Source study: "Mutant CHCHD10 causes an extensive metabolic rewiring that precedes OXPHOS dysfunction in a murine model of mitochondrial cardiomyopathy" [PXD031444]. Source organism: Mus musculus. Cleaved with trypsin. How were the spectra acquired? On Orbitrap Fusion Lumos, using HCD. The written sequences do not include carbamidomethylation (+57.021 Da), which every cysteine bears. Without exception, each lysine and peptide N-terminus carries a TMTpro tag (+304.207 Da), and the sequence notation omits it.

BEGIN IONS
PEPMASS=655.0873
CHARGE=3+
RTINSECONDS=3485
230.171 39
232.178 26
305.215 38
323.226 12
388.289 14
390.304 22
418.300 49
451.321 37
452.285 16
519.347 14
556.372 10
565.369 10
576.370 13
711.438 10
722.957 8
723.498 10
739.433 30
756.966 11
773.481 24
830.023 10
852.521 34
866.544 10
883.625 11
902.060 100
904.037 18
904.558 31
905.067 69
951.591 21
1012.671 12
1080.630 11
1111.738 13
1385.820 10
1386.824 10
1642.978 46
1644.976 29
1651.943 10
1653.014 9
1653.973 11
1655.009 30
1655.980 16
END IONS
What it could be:
1. ITGYIVEKK 99%
Modified residues: only the fixed ones | Cleavages seen: 8 of 8 | Protein match: Titin (Ttn, A2ASS6) | Organism: Mus musculus | Order not fixed by the main ion series: none
Interpreted peaks:
ion	m/z
tag ion	305.215
a1	390.304
b1	418.300
y1	451.321
b2	519.347
y4++	556.372
b3	576.370
a4	711.438
y7++	722.957
b4	739.433
b8++	756.966
y8++	773.481
b5	852.521
y2	883.625
b6	951.591
y3	1012.671
b7	1080.630
y4	1111.738